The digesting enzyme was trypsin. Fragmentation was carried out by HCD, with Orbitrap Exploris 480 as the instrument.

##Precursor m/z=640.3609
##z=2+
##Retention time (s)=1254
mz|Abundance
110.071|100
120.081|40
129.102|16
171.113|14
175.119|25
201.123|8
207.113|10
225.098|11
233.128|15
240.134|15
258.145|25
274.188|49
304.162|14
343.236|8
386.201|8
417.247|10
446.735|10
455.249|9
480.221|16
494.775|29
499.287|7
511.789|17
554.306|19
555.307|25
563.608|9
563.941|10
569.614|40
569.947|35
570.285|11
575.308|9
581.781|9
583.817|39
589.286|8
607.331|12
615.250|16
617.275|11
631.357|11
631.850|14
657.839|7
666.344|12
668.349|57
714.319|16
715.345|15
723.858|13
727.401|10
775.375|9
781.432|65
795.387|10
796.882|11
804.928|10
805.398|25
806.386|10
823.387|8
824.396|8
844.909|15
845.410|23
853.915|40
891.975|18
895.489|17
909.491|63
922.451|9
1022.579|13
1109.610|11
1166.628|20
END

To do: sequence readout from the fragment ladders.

Given a precursor m/z of 640.3609 and a charge of 2+, the neutral mass equals 1278.707 Da.

The y series goes from the C-terminus, and its starting value is water plus a proton (19.018):
y1 175.119: +156.101 = R
y2 304.162: +129.043 = E
y3 417.247: +113.085 = L/I
y4 554.306: +137.059 = H
y5 668.349: +114.043 = N
y6 781.432: +113.083 = L/I
y7 909.491: +128.059 = Q
y8 1022.579: +113.088 = L/I
y9 1109.610: +87.031 = S
y10 1166.628: +57.018 = G
From the last y ion to the intact peptide (MH+): 113.09 = L/I

b ladder as read from the N-terminus, with a proton (1.007) as the base:
b2 171.113: +170.106 = a gap, perhaps A + V, or G + L/I
b3 258.145: +87.032 = S
b5 499.287: +241.142 = a gap, perhaps L/I + Q

The assignment is IGSLQINHLER, and calculation gives its mass as 1278.704 Da. The ladders do not distinguish L from I.

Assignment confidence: near certain
Identified fragments: y1 +R (175.12), y2 +E (304.16), y3 +L (417.25), y4 +H (554.31), y5 +N (668.35), y6 +I (781.43), y7 +Q (909.49), y7++ (455.25), y8 +L (1022.58), y8++ (511.79), y9 +S (1109.61), y9++ (555.31), y10 +G (1166.63), y10++ (583.82), b2 +IG (171.11), b3 +S (258.15), b5 +LQ (499.29), y7-NH3++ (446.74), y10-NH3++ (575.31), b3-H2O (240.13), parent-H2O++ (631.36), parent-NH3++ (631.85), internal SL (201.12), internal GSLQ (386.20), immonium H (110.07)